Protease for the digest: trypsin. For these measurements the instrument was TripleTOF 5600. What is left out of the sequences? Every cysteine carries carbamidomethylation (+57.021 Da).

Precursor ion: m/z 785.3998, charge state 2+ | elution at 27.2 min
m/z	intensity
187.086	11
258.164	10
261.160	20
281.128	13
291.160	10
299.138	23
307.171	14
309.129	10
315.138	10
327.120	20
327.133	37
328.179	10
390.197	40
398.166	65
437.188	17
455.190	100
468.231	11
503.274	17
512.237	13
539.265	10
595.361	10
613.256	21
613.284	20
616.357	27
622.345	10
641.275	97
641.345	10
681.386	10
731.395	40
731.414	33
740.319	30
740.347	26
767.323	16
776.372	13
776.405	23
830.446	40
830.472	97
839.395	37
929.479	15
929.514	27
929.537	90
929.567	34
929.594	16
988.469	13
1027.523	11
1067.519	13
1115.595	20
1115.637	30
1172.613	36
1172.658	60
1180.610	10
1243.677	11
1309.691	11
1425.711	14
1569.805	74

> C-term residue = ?
Lysine [K].

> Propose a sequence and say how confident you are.
(pyro)-QSGAAGWVVDLLEGGK 99%

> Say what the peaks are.
y3 (261.160); a4 (299.138); b4-H2O (309.129); b4 (327.133); y4 (390.197); b5 (398.166); b6-H2O (437.188); b6 (455.190); y5 (503.274); a7 (613.284); y6 (616.357); y12++ (622.345); b7 (641.275); y7 (731.395); b8 (740.347); precursor-H2O++ (776.405); y8 (830.472); b9 (839.395); y9 (929.537); b11 (1067.519); y10 (1115.595); y11 (1172.613); b12 (1180.610); y12 (1243.677); b13 (1309.691); precursor (1569.805)